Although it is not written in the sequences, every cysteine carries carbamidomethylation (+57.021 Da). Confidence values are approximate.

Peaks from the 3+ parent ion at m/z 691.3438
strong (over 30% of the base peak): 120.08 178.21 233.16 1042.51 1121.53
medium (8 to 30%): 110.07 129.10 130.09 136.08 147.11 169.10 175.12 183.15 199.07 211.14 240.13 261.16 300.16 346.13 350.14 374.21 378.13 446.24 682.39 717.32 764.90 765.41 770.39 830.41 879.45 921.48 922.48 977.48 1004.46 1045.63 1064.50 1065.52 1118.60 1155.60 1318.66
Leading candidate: unidentified
Neutral mass: 2071.010 Da

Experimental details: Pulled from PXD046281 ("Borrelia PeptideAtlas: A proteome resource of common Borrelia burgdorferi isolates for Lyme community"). Organism of origin: Borreliella burgdorferi. Sample details: run type: fraction series; strain: B31-5A4; extract: total proteome, high pH reversed-phase fractionation; fraction: fraction 12.